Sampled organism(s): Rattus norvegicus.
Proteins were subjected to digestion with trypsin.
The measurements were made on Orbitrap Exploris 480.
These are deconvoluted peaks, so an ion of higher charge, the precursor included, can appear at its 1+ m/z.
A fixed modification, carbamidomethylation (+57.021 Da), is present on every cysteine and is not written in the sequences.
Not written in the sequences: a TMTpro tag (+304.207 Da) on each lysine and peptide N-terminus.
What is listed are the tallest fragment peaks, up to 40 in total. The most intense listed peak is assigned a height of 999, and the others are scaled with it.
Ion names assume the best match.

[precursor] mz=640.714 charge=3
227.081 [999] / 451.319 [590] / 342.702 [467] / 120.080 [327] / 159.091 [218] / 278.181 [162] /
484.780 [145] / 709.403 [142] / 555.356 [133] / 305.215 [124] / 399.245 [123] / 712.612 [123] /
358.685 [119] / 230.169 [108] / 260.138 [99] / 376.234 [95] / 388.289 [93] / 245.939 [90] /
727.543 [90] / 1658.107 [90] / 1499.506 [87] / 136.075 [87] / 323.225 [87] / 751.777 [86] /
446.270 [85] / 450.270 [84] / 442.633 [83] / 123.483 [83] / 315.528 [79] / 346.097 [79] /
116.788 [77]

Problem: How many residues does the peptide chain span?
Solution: It contains 11 residues.

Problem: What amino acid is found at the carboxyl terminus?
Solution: K = lysine.

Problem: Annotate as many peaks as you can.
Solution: b(2)++ 278.181, whole tag 305.215, b(3)++ 342.702, b(4)++ 399.245, y(1) 451.319, b(2) 555.356, y(3) 709.403

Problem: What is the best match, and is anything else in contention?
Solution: LHELTSLLEEK
ID confidence: 98%

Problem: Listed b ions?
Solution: b2, b3 and b4.

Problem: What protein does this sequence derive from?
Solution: Premature ovarian failure 1B (Predicted) (Pof1b, A6IVA4), residues 501 to 511.

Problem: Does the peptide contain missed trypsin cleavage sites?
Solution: Missed cleavages: none.